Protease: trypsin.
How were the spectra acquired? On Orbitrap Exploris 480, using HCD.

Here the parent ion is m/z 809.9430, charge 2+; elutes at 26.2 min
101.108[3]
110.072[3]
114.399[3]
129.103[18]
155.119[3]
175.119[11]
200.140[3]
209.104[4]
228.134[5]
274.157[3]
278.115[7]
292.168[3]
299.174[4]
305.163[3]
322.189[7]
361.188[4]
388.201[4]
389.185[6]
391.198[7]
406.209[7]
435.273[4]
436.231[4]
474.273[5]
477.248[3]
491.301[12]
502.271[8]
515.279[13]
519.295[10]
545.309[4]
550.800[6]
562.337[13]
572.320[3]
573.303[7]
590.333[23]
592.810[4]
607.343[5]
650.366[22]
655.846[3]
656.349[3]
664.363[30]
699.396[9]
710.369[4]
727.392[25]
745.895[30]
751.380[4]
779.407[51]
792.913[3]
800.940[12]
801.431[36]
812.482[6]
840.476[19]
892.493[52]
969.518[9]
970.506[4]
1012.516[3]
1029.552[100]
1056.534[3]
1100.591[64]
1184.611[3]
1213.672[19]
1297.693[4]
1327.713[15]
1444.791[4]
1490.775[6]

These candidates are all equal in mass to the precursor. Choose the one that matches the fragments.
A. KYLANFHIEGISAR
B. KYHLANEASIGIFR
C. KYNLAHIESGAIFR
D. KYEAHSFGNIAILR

Answer: C, KYNLAHIESGAIFR.

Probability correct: 99%
Fragment ions:
a1	101.108
imm(H)	110.072
y1	175.119
NL-28 internal	200.140
AH internal	209.104
NL internal	228.134
b2-18	274.157
YN internal	278.115
b2	292.168
NLA internal	299.174
y2-17	305.163
y2	322.189
b3-18	388.201
b3-17	389.185
YNL internal	391.198
b3	406.209
y3	435.273
NLAH internal	436.231
a4	491.301
b4-17	502.271
y9(2+)	515.279
b4	519.295
y10(2+)	550.800
a5	562.337
b5-18	572.320
b5-17	573.303
b5	590.333
b11(2+)	592.810
y11(2+)	607.343
y6	650.366
y12-17(2+)	655.846
y12-17(2+) iso1	656.349
y12(2+)	664.363
a6	699.396
b6-17	710.369
b6	727.392
y13(2+)	745.895
y7	779.407
prec-18(2+)	800.940
prec-17(2+)	801.431
a7	812.482
b7	840.476
y8	892.493
b8	969.518
y9-17	1012.516
y9	1029.552
y10	1100.591
b11	1184.611
y11	1213.672
b12	1297.693
y12	1327.713
y13	1490.775